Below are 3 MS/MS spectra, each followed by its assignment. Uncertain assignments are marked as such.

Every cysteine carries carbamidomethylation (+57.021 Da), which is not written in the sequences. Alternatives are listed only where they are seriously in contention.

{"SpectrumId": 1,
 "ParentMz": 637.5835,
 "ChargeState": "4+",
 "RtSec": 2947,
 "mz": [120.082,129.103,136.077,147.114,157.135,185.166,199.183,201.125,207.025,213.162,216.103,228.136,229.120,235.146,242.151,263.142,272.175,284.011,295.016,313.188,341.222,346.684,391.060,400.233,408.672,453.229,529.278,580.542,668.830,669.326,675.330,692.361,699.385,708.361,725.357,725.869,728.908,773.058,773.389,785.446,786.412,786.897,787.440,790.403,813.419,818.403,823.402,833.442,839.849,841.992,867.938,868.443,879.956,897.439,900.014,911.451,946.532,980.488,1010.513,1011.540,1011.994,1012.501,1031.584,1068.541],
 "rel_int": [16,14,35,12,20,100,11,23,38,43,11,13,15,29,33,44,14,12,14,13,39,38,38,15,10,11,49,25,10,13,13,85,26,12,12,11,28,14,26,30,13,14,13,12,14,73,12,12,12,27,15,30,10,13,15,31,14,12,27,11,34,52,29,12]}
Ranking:
#1 IVQALSNSVGEIHM[+15.9949]KTMPAAMFR [moderate, 65%]
#2 IVQALSNSVGEIHMKTM[+15.9949]PAAMFR [very weak, 30%]
Assigned peaks, taking the likeliest candidate: 453.229 (y(3)) | 692.361 (y(6)) | 346.684 (y(6)^2) | 823.402 (y(7)) | 668.830 (y(11)^2) | 725.357 (y(12)^2) | 818.403 (y(14)^2) | 867.938 (y(15)^2) | 911.451 (y(16)^2) | 1011.994 (y(18)^2) | 1068.541 (y(19)^2) | 213.162 (b(2)) | 341.222 (b(3)) | 675.330 (y(6)-17) | 185.166 (a(2)) | 313.188 (internal QAL) | 120.082 (Imm-F) | 669.326 (y(11)^2 iso1) | 868.443 (y(15)^2 iso1) | 1012.501 (y(18)^2 iso1)

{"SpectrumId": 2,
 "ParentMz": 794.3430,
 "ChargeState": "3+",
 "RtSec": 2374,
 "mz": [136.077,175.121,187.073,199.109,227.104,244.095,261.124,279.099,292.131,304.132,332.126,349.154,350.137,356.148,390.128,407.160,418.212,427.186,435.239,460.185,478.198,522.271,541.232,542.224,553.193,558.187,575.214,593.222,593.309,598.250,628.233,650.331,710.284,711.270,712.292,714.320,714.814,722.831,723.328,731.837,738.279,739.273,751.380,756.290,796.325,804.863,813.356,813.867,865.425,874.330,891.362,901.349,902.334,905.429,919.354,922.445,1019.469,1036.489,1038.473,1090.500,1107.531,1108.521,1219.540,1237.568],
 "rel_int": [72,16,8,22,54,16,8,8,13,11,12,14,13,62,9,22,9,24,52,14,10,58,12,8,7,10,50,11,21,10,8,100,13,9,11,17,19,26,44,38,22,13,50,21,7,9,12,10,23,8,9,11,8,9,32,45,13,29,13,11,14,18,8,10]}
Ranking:
#1 EGYQDYYPEEANGNTGASPYR [very strong, 99%]
Assigned peaks: 175.121 (y(1)) | 435.239 (y(3)) | 522.271 (y(4)) | 593.309 (y(5)) | 650.331 (y(6)) | 751.380 (y(7)) | 865.425 (y(8)) | 922.445 (y(9)) | 1036.489 (y(10)) | 1107.531 (y(11)) | 731.837 (y(14)^2) | 187.073 (b(2)) | 350.137 (b(3)) | 478.198 (b(4)) | 593.222 (b(5)) | 756.290 (b(6)) | 919.354 (b(7)) | 418.212 (y(3)-17) | 1019.469 (y(10)-17) | 1090.500 (y(11)-17) | 1219.540 (y(12)-17) | 722.831 (y(14)-18^2) | 723.328 (y(14)-17^2) | 804.863 (y(15)-17^2) | 332.126 (b(3)-18) | 460.185 (b(4)-18) | 575.214 (b(5)-18) | 738.279 (b(6)-18) | 901.349 (b(7)-18) | 902.334 (b(7)-17) | 891.362 (a(7)) | 199.109 (internal PE-28) | 227.104 (internal PE) | 244.095 (internal QD) | 261.124 (internal YP) | 279.099 (internal DY) | 292.131 (internal YQ) | 349.154 (internal GYQ) | 356.148 (internal PEE) | 407.160 (internal YQD) | 427.186 (internal PEEA) | 541.232 (internal PEEAN) | 598.250 (internal PEEANG) | 136.077 (Imm-Y)

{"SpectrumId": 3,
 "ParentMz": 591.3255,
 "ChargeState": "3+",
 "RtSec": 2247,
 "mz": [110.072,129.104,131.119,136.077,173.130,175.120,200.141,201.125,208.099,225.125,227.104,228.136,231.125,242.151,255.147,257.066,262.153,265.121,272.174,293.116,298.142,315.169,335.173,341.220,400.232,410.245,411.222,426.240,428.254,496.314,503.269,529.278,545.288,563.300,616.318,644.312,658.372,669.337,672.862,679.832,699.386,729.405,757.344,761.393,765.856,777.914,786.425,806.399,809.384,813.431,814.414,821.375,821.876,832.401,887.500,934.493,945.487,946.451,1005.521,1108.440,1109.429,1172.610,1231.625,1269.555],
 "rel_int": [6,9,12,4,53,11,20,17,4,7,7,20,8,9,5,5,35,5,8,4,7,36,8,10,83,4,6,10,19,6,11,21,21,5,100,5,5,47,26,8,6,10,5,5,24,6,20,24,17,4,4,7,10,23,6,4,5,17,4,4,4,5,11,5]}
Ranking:
#1 SLNLLPEAKHPGDPQR [very strong, 99%]
Assigned peaks: 175.120 (y(1)) | 400.232 (y(3)) | 669.337 (y(6)) | 335.173 (y(6)^2) | 806.399 (y(7)) | 934.493 (y(8)) | 503.269 (y(9)^2) | 1231.625 (y(11)) | 616.318 (y(11)^2) | 672.862 (y(12)^2) | 729.405 (y(13)^2) | 786.425 (y(14)^2) | 201.125 (b(2)) | 315.169 (b(3)) | 428.254 (b(4)) | 777.914 (y(14)-17^2) | 298.142 (b(3)-17) | 410.245 (b(4)-18) | 173.130 (a(2)) | 200.141 (internal AK) | 227.104 (internal PE) | 228.136 (internal LN) | 341.220 (internal LNL) | 426.240 (internal PEAK) | 563.300 (internal PEAKH) | 110.072 (Imm-H)

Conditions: Source species: Homo sapiens. Proteolysis was carried out with trypsin. How were the ions fragmented? By HCD.